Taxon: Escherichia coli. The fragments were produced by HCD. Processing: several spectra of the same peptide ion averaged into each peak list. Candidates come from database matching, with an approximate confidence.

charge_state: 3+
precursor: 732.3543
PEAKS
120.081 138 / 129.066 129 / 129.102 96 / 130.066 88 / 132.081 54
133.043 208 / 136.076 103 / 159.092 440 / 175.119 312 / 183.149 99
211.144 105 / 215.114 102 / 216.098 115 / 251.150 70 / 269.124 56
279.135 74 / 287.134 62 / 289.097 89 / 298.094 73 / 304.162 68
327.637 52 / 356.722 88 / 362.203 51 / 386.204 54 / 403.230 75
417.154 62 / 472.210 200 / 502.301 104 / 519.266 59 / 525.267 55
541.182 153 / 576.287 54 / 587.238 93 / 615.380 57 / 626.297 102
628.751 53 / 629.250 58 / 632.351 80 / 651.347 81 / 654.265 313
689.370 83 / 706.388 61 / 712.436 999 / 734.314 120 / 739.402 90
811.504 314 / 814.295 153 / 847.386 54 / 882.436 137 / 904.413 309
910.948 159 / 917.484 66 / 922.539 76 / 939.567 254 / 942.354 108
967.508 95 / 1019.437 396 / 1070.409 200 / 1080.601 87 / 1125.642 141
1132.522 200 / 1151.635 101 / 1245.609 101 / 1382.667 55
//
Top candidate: HC(+57.02)ENIC(+57.02)QQWQVPLVVER (near certain, 99%)
Mods: carbamidomethylation on C2 and carbamidomethylation on C6
Formula: C94H147N29O28S2
Stretches of unproven order: H1-C2, E3-N4
Ion assignments: imm(C(cam)) = 133.043, imm(W) = 159.092, y1 = 175.119, internal-PL-28 = 183.149, internal-PL = 211.144, y2-17 = 287.134, internal-C(+57.02)Q = 289.097, b2 = 298.094, y2 = 304.162, b5^2 = 327.637, y6^2 = 356.722, y3-17 = 386.204, y3 = 403.230, internal-C(+57.02)QQ = 417.154, y4 = 502.301, b4 = 541.182, y5 = 615.380, b9^2 = 628.751, b9^2 13C = 629.250, b5 = 654.265, y6 = 712.436, y7 = 811.504, b6 = 814.295, b13^2 = 847.386, y8-17 = 922.539, y8 = 939.567, b7 = 942.354, b8 = 1070.409, y9 = 1125.642